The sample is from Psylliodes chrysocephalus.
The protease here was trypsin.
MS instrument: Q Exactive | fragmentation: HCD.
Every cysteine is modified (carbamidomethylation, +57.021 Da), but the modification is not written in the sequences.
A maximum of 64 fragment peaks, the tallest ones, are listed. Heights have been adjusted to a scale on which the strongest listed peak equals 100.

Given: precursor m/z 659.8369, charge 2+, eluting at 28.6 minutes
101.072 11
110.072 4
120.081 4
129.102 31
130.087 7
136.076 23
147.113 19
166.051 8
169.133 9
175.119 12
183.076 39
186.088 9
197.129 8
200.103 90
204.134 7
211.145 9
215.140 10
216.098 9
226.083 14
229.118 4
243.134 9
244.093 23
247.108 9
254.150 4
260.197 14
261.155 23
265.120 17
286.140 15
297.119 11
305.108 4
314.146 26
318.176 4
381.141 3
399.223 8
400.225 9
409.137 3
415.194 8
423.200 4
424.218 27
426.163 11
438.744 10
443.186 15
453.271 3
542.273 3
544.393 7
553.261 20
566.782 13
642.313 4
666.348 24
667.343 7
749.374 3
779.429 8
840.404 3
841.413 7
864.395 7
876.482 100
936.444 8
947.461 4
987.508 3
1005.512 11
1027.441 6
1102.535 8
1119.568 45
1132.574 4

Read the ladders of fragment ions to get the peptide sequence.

A precursor at m/z 659.8369 with charge 2+ means a neutral mass of 1317.659 Da.

y-ion series, C-terminus onward, starting at 19.018 (water plus a proton):
y1 147.113: +128.095 = K
y2 204.134: +57.021 = G
y3 261.155: +57.021 = G
y4 424.218: +163.063 = Y
y5 553.261: +129.043 = E
y6 666.348: +113.087 = L/I
y7 779.429: +113.081 = L/I
y8 876.482: +97.053 = P
y10 1119.568: +243.086 = a gap consistent with D + Q, or E + N, or G + W
Last y -> MH+ (whole peptide): 199.10 = a gap consistent with A + Q

b-ion ladder, read starting at the N-terminus, from a single proton (1.007):
b2 200.103: +199.096 = a gap consistent with A + Q
b3 314.146: +114.043 = N
b4 443.186: +129.040 = E

Putting the steps together: [199.096]NEPLLEYGGK. This is not a full sequence. L = Leu or Ile.

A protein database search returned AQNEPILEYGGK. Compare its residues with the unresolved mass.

199.096: AQ, 199.096 by calculation
The peptide's calculated mass is 1317.656 Da.

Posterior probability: 0.99
What each peak is: 147.113 is y1 | 204.134 is y2 | 261.155 is y3 | 424.218 is y4 | 553.261 is y5 | 666.348 is y6 | 779.429 is y7 | 876.482 is y8 | 438.744 is y8^2 | 1119.568 is y10 | 200.103 is b2 | 314.146 is b3 | 443.186 is b4 | 129.102 is y1-H2O | 130.087 is y1-NH3 | 987.508 is y9-H2O | 1102.535 is y10-NH3 | 183.076 is b2-NH3 | 297.119 is b3-NH3 | 426.163 is b4-NH3 | 415.194 is a4 | 211.145 is internal PI | 215.140 is internal LE-CO | 216.098 is internal NE-CO | 226.083 is internal NE-H2O | 243.134 is internal LE | 244.093 is internal NE | 453.271 is internal EPIL | 101.072 is imm. Q | 136.076 is imm. Y